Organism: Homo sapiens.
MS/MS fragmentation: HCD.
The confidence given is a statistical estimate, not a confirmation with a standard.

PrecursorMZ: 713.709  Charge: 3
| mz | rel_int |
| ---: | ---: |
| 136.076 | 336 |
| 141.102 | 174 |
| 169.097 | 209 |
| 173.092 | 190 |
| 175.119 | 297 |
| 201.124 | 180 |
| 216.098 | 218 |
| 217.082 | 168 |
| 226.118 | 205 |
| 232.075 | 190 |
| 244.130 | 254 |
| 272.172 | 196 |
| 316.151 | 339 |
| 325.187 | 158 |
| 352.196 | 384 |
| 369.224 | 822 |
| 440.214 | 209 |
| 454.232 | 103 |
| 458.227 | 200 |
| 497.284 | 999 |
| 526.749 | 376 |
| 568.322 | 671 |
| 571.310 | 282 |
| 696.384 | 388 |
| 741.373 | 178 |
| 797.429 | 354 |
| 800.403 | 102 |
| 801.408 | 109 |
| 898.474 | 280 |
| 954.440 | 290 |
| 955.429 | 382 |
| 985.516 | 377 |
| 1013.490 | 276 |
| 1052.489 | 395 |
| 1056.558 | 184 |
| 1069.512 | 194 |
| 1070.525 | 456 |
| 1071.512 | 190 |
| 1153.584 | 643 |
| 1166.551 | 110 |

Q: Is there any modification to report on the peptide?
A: Nope.

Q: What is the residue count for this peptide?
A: It contains 22 residues.

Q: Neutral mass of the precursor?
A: That works out to 2138.105 Da: (m/z − 1.00728) × 3.

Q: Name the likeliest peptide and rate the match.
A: AAISEVVSQTPASTTQAGAPPR, probability 99%

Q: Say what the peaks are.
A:
497.28: y5
369.22: y3
568.32: y6
1153.58: y12
696.38: y7
352.20: y3-17
985.52: y10
797.43: y8
316.15: internal SEV
175.12: y1
571.31: b6
898.47: y9
216.10: internal SQ
169.10: internal PA
226.12: internal GAP
458.23: internal PASTT
272.17: y2
1056.56: y11
201.12: internal IS
141.10: internal PA-28
217.08: internal SE
325.19: b4-18
454.23: b5-18

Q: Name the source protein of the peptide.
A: Calpastatin (CAST, P20810), residues 537 to 558.